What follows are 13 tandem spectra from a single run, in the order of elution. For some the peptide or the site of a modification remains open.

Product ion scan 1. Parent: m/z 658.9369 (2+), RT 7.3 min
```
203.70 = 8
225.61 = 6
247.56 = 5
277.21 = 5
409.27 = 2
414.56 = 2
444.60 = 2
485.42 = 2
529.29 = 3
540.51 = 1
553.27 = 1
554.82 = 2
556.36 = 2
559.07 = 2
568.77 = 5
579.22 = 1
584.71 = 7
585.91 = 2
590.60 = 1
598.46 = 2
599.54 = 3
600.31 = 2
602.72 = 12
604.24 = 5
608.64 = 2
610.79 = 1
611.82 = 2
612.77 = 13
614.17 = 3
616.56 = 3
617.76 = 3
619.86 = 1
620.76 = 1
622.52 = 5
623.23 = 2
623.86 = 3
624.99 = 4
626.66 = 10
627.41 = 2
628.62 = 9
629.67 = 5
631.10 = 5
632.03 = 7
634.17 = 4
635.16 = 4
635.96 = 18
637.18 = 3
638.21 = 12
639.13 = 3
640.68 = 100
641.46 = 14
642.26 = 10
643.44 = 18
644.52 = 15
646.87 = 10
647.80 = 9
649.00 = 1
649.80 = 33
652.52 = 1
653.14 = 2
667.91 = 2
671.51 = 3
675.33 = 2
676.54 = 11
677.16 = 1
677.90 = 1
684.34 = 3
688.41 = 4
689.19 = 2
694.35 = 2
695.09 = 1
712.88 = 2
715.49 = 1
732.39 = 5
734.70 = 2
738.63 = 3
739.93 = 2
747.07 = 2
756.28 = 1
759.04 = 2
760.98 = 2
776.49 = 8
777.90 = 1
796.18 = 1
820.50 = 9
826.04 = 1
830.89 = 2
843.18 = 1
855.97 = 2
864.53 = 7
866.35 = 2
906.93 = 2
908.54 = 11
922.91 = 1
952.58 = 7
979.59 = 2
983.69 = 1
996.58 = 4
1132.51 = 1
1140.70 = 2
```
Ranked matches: no peptide assigned

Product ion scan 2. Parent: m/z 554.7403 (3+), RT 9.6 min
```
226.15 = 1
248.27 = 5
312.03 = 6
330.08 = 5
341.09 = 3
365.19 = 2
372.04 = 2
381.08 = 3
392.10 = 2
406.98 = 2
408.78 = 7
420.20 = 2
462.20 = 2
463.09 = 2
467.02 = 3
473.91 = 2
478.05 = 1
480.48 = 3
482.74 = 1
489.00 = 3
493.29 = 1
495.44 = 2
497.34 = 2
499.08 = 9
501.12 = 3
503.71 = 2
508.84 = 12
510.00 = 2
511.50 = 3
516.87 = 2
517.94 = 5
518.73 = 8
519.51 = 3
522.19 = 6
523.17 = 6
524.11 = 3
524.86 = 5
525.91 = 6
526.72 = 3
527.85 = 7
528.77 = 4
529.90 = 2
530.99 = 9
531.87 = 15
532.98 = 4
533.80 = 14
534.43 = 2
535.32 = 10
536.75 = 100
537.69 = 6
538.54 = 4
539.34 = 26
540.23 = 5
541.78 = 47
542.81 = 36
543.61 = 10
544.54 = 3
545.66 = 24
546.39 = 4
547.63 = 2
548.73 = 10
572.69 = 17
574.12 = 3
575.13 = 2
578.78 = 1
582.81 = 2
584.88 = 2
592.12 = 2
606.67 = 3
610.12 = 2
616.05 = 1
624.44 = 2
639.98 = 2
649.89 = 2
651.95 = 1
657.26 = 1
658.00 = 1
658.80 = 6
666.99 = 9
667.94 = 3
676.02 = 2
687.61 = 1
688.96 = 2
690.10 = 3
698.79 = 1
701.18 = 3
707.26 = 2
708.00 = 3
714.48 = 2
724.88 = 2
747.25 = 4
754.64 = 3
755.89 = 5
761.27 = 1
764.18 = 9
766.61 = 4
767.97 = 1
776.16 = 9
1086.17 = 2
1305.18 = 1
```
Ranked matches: not identified

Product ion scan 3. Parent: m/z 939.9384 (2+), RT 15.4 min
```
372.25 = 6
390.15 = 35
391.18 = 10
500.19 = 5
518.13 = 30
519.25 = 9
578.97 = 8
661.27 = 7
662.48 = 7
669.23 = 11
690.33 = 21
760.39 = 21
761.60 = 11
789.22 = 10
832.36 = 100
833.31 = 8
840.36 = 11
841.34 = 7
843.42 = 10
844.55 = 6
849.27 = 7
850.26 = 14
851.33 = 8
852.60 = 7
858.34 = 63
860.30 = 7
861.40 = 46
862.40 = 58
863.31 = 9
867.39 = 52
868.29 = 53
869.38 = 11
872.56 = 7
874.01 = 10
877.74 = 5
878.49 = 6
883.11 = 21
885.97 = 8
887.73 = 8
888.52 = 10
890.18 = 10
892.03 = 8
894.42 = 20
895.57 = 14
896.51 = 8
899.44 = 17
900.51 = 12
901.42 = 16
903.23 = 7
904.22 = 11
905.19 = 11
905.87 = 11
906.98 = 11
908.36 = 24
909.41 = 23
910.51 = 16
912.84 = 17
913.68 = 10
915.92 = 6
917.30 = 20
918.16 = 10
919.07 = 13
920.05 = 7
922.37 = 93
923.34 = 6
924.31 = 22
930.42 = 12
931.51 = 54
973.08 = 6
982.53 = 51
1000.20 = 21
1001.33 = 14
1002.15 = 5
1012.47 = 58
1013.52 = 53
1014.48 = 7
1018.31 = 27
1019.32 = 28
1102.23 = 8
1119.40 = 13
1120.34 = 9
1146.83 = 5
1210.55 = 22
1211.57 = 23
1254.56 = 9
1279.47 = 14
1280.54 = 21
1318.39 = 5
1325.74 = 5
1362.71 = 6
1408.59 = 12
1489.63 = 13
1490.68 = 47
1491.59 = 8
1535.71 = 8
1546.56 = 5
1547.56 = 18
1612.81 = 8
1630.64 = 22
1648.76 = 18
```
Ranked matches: no confident match

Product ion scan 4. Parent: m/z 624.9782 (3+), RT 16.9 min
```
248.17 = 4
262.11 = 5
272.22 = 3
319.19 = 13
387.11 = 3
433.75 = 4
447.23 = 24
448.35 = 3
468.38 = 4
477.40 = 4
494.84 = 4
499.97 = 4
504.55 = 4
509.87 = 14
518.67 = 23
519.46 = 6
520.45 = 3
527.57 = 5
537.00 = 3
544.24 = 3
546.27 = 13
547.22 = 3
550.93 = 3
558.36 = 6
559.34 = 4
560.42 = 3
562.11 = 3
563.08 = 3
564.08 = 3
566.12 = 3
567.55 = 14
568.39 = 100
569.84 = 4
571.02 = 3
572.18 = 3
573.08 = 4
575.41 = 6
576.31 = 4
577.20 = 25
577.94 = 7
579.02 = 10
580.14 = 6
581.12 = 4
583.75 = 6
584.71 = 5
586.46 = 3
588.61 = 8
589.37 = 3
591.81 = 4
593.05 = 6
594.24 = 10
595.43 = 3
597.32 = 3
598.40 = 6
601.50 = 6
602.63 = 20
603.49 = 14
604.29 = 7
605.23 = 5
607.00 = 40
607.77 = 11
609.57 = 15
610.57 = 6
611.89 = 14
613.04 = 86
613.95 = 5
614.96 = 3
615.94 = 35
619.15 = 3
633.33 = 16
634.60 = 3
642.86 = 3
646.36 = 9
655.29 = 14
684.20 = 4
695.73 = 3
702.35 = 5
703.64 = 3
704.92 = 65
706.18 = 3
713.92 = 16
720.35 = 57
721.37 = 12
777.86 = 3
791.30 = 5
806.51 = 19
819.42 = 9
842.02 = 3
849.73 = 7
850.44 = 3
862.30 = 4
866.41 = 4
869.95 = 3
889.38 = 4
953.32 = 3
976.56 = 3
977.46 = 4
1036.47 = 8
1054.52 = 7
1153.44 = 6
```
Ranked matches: unassigned

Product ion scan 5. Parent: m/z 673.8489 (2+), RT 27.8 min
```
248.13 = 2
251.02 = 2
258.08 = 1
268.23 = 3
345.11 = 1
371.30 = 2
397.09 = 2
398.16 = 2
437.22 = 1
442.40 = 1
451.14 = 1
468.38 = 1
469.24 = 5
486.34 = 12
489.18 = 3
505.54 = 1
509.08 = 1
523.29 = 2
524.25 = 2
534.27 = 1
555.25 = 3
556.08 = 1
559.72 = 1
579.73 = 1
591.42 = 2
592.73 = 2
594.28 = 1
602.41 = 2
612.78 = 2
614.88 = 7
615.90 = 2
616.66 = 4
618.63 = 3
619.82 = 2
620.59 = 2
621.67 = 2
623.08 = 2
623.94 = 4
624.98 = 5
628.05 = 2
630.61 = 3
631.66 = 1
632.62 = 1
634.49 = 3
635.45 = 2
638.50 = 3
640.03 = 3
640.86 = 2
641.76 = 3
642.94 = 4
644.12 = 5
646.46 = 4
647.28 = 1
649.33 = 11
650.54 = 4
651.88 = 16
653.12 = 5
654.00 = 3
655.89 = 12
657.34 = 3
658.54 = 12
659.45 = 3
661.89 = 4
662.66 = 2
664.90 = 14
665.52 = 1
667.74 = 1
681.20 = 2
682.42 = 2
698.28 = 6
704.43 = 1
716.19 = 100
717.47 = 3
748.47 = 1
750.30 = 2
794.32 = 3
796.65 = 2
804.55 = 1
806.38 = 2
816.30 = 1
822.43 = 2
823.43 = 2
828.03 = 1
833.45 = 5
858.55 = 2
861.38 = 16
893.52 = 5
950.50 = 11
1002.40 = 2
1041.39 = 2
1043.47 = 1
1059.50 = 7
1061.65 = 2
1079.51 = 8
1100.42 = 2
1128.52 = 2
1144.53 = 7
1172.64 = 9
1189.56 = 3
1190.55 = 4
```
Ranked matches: unknown

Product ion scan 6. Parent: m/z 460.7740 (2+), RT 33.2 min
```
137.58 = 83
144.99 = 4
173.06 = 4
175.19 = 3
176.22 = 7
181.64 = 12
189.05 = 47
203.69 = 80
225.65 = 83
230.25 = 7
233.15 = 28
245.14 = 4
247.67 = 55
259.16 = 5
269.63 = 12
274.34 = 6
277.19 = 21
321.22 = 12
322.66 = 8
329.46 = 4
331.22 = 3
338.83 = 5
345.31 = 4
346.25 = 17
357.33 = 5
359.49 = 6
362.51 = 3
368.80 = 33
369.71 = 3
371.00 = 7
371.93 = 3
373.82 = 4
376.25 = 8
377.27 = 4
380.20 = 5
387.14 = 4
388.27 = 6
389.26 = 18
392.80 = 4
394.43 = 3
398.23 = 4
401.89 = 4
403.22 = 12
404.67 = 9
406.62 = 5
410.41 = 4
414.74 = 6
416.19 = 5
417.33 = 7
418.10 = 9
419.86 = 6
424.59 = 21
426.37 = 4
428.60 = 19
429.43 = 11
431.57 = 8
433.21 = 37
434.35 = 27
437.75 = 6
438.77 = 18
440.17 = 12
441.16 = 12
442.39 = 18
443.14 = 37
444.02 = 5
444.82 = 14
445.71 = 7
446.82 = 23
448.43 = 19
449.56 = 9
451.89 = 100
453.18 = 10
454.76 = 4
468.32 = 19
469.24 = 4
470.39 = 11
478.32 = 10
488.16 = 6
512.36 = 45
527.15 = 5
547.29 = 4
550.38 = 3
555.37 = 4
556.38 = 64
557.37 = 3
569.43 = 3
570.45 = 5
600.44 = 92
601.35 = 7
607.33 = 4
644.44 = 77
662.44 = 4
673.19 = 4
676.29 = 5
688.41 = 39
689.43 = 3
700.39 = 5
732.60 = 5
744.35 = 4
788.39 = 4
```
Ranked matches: unassigned

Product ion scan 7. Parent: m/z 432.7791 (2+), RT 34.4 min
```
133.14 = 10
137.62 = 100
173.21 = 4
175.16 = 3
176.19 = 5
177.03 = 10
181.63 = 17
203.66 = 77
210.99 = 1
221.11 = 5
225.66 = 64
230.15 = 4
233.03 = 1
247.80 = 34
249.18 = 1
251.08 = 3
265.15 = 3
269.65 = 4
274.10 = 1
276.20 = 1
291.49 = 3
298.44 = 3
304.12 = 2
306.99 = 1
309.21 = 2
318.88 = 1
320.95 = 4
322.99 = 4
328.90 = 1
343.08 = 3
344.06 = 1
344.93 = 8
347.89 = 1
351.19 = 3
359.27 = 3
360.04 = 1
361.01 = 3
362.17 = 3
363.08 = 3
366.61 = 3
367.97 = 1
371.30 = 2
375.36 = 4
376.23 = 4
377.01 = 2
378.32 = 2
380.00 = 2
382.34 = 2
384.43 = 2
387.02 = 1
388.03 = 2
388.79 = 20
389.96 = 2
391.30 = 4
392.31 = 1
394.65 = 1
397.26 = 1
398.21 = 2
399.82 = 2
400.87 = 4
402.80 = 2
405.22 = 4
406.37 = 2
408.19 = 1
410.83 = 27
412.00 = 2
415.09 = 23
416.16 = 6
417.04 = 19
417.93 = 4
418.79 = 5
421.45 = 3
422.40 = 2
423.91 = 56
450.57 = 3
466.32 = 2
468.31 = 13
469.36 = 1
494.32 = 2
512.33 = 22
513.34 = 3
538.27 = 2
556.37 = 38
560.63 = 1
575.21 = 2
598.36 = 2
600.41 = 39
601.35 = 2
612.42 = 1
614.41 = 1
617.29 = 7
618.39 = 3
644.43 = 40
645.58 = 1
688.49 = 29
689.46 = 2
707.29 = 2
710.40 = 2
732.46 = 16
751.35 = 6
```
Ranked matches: unassigned

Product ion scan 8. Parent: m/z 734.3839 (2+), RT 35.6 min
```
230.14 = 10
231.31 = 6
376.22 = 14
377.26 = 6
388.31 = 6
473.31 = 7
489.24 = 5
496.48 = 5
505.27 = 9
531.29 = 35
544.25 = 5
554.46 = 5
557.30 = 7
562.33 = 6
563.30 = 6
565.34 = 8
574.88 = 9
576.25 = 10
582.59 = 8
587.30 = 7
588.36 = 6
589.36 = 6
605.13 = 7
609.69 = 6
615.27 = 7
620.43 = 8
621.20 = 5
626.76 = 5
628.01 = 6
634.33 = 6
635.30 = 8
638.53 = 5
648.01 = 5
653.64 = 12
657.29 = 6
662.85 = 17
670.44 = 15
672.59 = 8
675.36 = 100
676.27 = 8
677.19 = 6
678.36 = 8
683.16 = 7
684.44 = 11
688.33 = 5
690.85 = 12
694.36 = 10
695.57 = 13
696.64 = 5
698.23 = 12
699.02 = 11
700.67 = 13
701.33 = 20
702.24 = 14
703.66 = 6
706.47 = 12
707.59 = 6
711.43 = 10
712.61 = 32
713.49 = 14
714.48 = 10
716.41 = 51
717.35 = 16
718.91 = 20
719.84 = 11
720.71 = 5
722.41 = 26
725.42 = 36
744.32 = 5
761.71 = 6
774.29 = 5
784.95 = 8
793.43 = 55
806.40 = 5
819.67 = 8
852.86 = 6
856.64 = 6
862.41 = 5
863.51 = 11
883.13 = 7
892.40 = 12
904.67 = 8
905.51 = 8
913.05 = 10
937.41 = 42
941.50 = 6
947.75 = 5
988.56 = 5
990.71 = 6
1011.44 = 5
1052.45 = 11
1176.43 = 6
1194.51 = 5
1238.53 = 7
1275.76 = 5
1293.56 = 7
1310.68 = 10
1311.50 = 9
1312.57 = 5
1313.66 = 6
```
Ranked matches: unidentified

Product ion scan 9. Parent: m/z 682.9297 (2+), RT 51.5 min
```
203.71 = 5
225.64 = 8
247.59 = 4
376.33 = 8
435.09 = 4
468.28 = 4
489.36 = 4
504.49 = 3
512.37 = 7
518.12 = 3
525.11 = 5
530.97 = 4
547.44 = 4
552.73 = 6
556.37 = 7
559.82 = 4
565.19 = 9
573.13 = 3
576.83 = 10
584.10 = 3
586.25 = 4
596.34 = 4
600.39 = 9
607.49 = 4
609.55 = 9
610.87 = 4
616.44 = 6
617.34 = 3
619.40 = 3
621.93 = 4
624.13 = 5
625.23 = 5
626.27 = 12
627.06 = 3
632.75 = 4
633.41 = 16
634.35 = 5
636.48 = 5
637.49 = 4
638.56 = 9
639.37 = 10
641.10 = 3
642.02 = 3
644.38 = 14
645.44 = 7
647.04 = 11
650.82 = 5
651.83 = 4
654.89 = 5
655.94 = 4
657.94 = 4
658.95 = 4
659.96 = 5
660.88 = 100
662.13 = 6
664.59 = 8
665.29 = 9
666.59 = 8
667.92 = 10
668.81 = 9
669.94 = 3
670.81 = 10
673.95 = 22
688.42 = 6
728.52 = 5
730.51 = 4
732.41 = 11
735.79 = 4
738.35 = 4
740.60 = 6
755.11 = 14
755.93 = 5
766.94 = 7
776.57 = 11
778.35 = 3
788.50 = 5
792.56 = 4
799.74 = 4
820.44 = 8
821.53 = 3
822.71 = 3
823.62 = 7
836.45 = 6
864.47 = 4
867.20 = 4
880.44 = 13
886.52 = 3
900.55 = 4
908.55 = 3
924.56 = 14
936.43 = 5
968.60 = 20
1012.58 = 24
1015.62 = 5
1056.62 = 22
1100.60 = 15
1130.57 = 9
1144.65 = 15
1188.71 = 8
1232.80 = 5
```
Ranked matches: unassigned

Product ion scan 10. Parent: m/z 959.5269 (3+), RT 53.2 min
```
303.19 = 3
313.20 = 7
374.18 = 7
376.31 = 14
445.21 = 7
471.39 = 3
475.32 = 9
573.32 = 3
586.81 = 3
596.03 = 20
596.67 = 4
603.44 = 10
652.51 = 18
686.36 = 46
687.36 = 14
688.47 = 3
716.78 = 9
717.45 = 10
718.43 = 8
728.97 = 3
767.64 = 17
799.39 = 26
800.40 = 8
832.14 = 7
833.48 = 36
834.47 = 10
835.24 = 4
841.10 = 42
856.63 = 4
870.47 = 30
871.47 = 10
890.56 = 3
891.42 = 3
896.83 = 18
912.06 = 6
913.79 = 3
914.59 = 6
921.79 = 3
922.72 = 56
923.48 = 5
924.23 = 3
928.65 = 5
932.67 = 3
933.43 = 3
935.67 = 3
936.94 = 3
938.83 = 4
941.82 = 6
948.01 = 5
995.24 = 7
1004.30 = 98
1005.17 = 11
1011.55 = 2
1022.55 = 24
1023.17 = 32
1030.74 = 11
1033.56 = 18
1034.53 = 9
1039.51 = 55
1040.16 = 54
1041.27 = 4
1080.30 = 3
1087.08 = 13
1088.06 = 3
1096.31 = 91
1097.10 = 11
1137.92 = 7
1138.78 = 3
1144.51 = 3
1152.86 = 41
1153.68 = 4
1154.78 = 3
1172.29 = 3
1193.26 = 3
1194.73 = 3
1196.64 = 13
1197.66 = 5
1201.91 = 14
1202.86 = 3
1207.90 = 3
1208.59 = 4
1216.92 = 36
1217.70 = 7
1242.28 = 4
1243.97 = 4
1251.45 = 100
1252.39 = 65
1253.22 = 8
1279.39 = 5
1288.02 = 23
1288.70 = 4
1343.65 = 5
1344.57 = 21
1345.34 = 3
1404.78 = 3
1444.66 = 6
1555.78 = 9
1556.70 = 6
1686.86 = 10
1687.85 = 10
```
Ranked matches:
  [Acetyl]-M[Oxidation]IAAQLLAYYFTELK[TMT6plex]DDQVK[TMT6plex] (0.99)
Modified residues: acetylation on the N-terminus, oxidation on M1, a TMT 6/10/11-plex tag on K15 and a TMT 6/10/11-plex tag on K20
Precursor error: +4.9 ppm
Share of listed intensity explained: 72%
Bonds covered: 19 of 19
Fragment assignments:
ion	m/z
y1	376.31
y2	475.32
y3	603.44
y5	833.48
y6(2+)	596.03
y7(2+)	652.51
y9(2+)	767.64
y10(2+)	841.10
y11(2+)	922.72
y12(2+)	1004.30
y13(2+)	1039.51
y14(2+)	1096.31
y15(2+)	1152.86
y16(2+)	1216.92
y18(2+)	1288.02
y19(2+)	1344.57
y19(3+)	896.83
b2	303.19
b3	374.18
b4	445.21
b5	573.32
b6	686.36
b7	799.39
b8	870.47
b9	1033.56
b10	1196.64
b11	1343.65
b12	1444.66
b14	1686.86
b15(2+)	1022.55
b16(2+)	1080.30
b18(2+)	1201.91
b19(2+)	1251.45
y13-18(2+)	1030.74
y14-18(2+)	1087.08
b13-18	1555.78
b6 iso1	687.36
b7 iso1	800.40
y5 iso1	834.47
b8 iso1	871.47
b9 iso1	1034.53
b10 iso1	1197.66
b14 iso1	1687.85

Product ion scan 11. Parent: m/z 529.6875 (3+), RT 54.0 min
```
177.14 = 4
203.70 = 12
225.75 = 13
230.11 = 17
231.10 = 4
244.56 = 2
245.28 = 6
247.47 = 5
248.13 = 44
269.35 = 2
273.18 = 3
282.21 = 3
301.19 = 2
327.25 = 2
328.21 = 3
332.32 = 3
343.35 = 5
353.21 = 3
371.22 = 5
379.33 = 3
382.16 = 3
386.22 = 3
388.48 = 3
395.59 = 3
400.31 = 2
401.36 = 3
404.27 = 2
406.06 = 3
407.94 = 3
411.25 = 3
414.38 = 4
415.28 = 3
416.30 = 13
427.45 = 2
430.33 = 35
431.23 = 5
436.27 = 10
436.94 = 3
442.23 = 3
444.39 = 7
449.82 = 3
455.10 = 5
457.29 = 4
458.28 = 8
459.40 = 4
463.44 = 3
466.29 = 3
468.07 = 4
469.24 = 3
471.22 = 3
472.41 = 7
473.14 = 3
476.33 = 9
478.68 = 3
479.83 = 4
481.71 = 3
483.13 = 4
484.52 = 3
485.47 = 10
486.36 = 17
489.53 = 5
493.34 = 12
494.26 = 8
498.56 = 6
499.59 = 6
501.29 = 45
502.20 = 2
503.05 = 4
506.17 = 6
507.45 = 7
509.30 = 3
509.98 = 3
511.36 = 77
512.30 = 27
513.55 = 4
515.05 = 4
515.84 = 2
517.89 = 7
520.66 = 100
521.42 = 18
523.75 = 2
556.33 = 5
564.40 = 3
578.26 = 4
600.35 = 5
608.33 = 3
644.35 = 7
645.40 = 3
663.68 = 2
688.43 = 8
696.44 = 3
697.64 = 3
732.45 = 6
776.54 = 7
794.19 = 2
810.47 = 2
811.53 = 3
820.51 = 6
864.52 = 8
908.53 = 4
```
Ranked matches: unidentified

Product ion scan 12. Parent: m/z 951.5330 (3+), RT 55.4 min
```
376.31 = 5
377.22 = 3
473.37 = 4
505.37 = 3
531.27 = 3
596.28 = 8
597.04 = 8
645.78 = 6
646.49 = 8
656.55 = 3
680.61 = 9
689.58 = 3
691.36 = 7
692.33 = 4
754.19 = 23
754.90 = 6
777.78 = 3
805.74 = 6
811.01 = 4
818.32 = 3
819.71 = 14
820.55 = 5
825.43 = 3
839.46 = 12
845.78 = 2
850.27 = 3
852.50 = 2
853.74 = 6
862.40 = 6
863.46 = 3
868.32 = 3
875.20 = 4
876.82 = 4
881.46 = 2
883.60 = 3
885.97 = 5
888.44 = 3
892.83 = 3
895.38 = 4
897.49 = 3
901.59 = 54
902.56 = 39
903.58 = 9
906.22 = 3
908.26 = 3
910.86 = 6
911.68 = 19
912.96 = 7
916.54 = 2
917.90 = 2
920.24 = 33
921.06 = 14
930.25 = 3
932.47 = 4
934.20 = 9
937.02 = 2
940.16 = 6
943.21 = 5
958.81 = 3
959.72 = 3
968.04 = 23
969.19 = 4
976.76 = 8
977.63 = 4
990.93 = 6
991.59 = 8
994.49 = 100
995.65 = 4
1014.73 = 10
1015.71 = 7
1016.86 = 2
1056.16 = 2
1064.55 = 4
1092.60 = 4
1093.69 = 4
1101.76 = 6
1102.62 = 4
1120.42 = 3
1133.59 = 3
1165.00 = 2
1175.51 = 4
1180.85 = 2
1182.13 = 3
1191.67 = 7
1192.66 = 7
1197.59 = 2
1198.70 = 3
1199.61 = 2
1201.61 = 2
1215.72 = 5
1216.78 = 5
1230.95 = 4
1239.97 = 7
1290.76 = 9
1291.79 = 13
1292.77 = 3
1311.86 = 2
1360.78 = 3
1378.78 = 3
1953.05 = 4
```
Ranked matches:
  [TMT6plex]-FPFLDENVVSFLNSLPIWEK[TMT6plex] (0.99)
Modified residues: a TMT 6/10/11-plex tag on the N-terminus and a TMT 6/10/11-plex tag on K20
Precursor error: +7.2 ppm
Share of listed intensity explained: 38%
Bonds covered: 11 of 19
Fragment assignments:
ion	m/z
y1	376.31
y2	505.37
y3	691.36
y5	901.59
y6	1014.73
y7	1101.76
y8	1215.72
b7	1092.60
b8	1191.67
b8(2+)	596.28
b9	1290.76
b10(2+)	689.58
b12(2+)	819.71
b14(2+)	920.24
b15(2+)	976.76
y5-18	883.60
y8-17	1198.70
b10-18(2+)	680.61
b11-18(2+)	754.19
y5 iso1	902.56
y6 iso1	1015.71
b7 iso1	1093.69
y7 iso1	1102.62
b8 iso1	1192.66
y8-17 iso1	1199.61
y8 iso1	1216.78

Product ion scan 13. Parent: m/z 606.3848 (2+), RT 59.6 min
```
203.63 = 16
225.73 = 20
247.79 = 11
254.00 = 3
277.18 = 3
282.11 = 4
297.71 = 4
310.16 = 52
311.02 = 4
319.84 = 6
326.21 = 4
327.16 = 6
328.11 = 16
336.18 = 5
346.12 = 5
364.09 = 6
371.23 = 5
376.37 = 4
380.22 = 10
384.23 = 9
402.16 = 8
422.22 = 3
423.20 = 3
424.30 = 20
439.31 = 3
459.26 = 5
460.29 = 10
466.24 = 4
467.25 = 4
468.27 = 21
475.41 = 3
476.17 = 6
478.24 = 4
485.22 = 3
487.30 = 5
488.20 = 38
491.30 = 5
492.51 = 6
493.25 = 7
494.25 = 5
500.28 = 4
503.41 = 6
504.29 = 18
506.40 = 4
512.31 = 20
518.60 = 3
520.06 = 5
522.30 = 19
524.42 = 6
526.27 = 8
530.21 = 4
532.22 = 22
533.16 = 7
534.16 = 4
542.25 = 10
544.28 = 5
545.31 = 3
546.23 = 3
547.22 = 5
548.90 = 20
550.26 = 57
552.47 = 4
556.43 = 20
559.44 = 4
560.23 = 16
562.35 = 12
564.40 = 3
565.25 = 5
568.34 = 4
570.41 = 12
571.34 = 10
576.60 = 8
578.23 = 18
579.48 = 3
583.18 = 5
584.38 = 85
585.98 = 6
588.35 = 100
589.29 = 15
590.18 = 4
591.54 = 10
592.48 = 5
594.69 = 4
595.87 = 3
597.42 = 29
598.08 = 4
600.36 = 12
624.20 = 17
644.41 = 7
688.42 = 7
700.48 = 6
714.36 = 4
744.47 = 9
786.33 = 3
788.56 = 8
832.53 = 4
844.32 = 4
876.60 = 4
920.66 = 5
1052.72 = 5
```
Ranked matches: unidentified

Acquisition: The sample was prepared from Homo sapiens. The study examines which biological processes MYDGF regulates in lung cells, following its identification as a candidate regulator in EGFR wild-type lung adenocarcinoma. Cells from a normal lung fibroblast line, an EGFR wild-type and an EGFR-mutant adenocarcinoma line were treated with control or MYDGF siRNA and compared by TMT 6-plex proteomics. All six runs are strong cation exchange fractions of one pooled TMT mix. For digestion, trypsin was used. Mass spectrometer Orbitrap Fusion Lumos, fragmentation CID. MS2 resolution: low (0.5 m/z tolerance).